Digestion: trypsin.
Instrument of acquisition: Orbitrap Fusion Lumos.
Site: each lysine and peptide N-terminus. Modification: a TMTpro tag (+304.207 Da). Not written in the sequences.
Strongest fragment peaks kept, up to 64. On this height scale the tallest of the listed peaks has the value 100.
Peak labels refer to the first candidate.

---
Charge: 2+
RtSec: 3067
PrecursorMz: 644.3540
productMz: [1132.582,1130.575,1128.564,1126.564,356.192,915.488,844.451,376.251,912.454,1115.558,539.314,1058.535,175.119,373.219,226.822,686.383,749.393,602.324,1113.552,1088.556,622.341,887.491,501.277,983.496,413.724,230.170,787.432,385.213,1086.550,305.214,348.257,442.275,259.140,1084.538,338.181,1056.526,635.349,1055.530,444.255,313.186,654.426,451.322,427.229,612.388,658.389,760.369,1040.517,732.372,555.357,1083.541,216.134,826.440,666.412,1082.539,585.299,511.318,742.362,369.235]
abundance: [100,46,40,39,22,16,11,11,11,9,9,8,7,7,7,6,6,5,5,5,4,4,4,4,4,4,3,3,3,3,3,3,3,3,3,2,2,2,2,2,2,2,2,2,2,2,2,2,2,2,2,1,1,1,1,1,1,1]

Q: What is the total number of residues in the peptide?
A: It has 9 residues.

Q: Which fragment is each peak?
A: y3-NH3 = 356.192, b6 = 915.488, b5 = 844.451, b1 = 376.251, y8 = 912.454, b2 = 539.314, y1 = 175.119, y3 = 373.219, b3 = 686.383, y7 = 749.393, y6 = 602.324, a6 = 887.491, y5 = 501.277, b4 = 787.432, intact tag = 305.214, a1 = 348.257, y2-NH3 = 259.140, p-H2O++ = 635.349, y4 = 444.255, y4-NH3 = 427.229, a3 = 658.389, y7-NH3 = 732.372, b5-H2O = 826.440, y6-NH3 = 585.299, a2 = 511.318

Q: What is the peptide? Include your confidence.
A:
#1 AYFTGAPTR (confidence 0.99)

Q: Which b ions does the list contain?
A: b1, b2, b3, b4, b5 and b6.